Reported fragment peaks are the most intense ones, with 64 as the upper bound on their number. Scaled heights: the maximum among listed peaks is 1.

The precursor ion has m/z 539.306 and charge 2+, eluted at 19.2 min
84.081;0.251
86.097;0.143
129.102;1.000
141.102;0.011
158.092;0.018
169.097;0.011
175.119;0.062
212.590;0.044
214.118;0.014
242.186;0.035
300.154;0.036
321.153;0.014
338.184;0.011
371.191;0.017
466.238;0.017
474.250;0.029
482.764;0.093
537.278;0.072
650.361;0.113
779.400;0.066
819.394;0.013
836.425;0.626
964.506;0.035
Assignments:
y1	175.119
y2	338.184
y3	466.238
y4	537.278
y5	650.361
y6	779.400
y7	836.425
y8	964.506
y8^2+	482.764
b2	242.186
y1-NH3	158.092
y2-NH3	321.153
y7-NH3	819.394
y8-NH3^2+	474.250
int(GEL)	300.154
int(GELA)	371.191
imm. K-NH3	84.081
imm. L/I	86.097
Best candidate: IKGELAQYR, very high, 99%
Molecular formula: C48H80N14O14; Theoretical neutral mass: 1076.5978 Da; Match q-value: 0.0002

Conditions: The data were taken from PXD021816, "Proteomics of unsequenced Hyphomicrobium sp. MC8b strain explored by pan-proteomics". Species of origin: Hyphomicrobium sp. MC8b. Recorded for this sample: strain: MC8b; material: cells; medium: mineral minimal medium; time: exponential phase; genome: PRJEB40967. The sample was digested using trypsin. Instrument = Q Exactive HF.